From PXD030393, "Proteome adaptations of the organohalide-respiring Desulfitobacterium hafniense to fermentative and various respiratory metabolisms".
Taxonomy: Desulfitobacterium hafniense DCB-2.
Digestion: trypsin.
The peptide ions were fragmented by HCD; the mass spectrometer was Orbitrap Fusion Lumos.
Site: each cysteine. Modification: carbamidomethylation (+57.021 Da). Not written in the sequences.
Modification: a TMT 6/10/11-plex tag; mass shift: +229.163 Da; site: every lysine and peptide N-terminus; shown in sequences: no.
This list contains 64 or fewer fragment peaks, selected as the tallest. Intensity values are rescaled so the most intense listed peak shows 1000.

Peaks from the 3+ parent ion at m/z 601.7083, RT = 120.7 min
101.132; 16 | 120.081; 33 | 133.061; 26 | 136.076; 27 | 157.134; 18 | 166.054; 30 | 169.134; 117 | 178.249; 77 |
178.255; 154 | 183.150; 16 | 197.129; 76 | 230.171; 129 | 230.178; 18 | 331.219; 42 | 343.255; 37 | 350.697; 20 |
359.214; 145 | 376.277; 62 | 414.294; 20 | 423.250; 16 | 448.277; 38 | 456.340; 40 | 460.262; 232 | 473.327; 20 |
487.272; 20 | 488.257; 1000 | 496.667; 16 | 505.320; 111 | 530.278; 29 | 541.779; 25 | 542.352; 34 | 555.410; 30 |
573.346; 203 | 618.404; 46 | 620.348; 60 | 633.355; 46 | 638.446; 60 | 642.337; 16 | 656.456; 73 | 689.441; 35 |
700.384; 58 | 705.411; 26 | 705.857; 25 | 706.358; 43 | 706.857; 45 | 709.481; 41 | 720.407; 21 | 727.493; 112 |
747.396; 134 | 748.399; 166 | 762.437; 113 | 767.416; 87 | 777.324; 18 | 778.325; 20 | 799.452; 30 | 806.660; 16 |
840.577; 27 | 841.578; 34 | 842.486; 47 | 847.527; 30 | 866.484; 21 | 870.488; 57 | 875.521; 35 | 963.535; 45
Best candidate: LLVTAIPVFDEK
Confidence: very strong
Modifications: only the fixed ones; Precursor mass error: +4.0 ppm; Cleavages seen: 11 of 11; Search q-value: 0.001; Source protein: Putative sigma54 specific transcriptional regulator (Dhaf_4873, B8G0D1); Taxon: Desulfitobacterium hafniense
Matched peaks: 120.081 Imm-F; 230.171 cleaved tag; 343.255 b1; 376.277 y1; 456.340 b2; 505.320 y2; 555.410 b3; 620.348 y3; 638.446 b4-H2O; 656.456 b4; 709.481 b5-H2O; 727.493 b5; 767.416 y4; 840.577 b6; 866.484 y5; 963.535 y6